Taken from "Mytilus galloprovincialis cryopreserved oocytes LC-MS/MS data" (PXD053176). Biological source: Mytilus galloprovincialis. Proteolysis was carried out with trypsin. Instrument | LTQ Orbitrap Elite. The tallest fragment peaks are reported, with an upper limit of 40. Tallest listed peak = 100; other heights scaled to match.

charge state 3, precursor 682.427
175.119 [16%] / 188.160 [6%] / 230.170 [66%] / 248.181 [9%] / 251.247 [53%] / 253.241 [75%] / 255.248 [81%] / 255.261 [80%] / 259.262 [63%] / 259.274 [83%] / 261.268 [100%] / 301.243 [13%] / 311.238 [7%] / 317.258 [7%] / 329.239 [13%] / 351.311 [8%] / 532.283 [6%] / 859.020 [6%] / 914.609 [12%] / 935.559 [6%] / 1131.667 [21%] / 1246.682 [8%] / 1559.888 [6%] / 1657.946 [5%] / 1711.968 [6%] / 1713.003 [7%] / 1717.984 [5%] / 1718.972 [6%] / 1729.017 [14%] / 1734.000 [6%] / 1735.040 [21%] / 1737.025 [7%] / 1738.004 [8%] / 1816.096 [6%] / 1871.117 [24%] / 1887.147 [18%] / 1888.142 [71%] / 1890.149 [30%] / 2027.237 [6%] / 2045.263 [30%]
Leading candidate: [TMT6plex]-VLK[TMT6plex]DELK[TMT6plex]QQTR
Confidence in the match: 90%
Calculated monoisotopic mass: 2044.2613 Da
Matched intensity: 18%
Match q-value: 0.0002
Stretches of unproven order: L2-D4, E5-K7, Q8-T10
Assigned peaks: 175.119 -> y1; 532.283 -> y4; 1131.667 -> y7; 859.020 -> y10++; 329.239 -> b1; 914.609 -> b4; 301.243 -> a1; 2045.263 -> parent; 230.170 -> whole tag